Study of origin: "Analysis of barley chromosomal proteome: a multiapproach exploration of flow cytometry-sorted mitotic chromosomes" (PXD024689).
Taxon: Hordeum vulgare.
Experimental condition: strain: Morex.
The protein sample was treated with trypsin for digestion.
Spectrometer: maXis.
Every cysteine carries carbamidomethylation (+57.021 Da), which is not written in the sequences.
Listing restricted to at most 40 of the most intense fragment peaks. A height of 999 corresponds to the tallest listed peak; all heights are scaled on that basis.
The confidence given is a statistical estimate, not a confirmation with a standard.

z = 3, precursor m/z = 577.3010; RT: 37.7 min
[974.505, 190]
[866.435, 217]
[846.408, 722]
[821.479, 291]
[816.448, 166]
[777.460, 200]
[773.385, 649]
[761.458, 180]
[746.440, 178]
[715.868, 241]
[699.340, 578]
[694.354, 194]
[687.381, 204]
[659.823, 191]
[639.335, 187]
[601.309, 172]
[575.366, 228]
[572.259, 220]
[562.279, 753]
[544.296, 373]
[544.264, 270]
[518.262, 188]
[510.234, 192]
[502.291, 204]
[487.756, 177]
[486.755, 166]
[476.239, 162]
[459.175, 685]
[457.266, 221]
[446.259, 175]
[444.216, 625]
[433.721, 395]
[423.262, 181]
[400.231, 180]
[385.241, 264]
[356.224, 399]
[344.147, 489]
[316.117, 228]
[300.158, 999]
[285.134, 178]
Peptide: AIDLDDIKFHQCVR [firm]
PTMs: only the fixed ones
Molecular formula: C75H120N22O23S
Monoisotopic mass: 1728.8617 Da
Precursor mass error: +11.2 ppm
Matched intensity: 47%
Residues whose order the peaks leave open: A1-I2, L4-D6, Q11-R14
Marked peaks:
300.16: b3
562.28: y4
846.41: y6
459.18: DLDD internal
773.39: y12++
699.34: y5
344.15: DLD internal
544.30: y8++
715.87: y11++
974.51: y7
487.76: y7++